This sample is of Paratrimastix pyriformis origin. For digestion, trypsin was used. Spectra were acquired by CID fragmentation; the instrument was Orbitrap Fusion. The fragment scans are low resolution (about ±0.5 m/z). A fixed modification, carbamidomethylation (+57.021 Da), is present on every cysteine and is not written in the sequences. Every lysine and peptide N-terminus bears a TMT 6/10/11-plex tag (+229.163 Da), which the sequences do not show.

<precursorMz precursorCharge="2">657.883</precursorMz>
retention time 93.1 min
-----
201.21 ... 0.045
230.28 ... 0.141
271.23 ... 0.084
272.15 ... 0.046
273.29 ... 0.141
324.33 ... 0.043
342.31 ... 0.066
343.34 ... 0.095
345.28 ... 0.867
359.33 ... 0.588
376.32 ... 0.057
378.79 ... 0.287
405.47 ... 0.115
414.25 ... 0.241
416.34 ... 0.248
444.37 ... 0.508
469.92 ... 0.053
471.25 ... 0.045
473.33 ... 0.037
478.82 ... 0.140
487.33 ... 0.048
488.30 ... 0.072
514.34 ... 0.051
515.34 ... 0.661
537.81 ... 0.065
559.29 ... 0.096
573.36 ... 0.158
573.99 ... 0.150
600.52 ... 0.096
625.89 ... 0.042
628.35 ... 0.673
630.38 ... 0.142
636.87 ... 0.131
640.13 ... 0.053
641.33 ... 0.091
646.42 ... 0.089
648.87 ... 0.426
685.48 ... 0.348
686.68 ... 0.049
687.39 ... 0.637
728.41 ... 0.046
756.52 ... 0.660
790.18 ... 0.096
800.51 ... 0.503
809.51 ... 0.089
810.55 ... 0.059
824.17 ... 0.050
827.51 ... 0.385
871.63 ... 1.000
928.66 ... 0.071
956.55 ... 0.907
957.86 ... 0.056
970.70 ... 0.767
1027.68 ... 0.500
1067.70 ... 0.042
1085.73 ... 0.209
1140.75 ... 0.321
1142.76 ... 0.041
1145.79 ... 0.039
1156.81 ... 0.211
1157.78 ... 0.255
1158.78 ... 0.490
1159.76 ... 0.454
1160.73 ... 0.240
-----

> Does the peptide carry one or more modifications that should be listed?
No, there is none to report.

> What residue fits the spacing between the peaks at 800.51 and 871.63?
They sit 71.12 apart, and that matches alanine (A) (residue mass 71.04).

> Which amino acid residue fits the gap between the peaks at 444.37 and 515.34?
With a residue mass of 71.04, alanine (A) matches the gap of 70.97.

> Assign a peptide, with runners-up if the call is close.
#1 DVALGAAEALR (99%)

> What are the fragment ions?
y2-NH3 or y5-H2O^2+ 271.23, y3-NH3 342.31, b1 345.28, y3 359.33, a2 416.34, b2 444.37, y4-NH3 471.25, a3 487.33, y4 488.30, b3 515.34, y5 559.29, a4 600.52, b4 628.35, y6 630.38, p-H2O^2+ 648.87, b5 685.48, y7 687.39, b6 756.52, y8 800.51, b7-H2O 809.51, b7 827.51, y9 871.63, a8 928.66, b8 956.55, y10 970.70, b9 1027.68, b10 1140.75

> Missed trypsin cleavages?
Missed sites: 0.

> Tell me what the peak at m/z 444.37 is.
Peak at m/z 444.37, assigned b2: the first 2 residues (DV), charge 1+.